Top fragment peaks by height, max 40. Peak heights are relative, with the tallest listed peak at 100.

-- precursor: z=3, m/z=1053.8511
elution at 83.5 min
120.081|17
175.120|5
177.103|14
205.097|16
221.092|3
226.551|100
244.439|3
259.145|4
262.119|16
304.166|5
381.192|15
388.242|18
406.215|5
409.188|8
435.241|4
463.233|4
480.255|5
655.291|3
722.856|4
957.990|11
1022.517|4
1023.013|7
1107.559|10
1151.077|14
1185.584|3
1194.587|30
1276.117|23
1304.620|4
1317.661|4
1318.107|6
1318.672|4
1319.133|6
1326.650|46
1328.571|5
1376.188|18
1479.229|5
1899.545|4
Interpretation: GFGFVTYSSGLEAQSAITNLNEQELDGRR
Certainty: fairly high, 90%
PTMs: none; Chemical formula: C136H211N39O48; Intensity explained: 64%; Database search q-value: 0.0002
Assignments:
1326.650: y24^2
1194.587: y22^2
1276.117: y23^2
388.242: y3
1376.188: y25^2
120.081: immonium F
262.119: b3
205.097: b2
381.192: a4
1151.077: y21^2
177.103: a2
957.990: y17^2
1107.559: y20^2
409.188: b4
1023.013: y18^2+i
175.120: y1
304.166: int. GFV
722.856: y12^2
1317.661: y24-18^2
1022.517: y18^2
1185.584: y22-18^2

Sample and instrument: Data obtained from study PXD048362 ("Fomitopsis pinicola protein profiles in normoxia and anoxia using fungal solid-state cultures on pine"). The biological material was derived from Fomitopsis pinicola. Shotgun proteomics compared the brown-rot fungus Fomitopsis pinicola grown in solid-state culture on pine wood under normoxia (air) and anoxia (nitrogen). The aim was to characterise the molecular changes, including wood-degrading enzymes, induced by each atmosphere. Proteins run briefly into SDS-PAGE, excised as a single band, trypsin digested; peptides analysed by LC-MS/MS on an Orbitrap (Q-Exactive HF / Exploris 480). The proteins underwent trypsin digestion. Spectra were acquired on Orbitrap Exploris 480.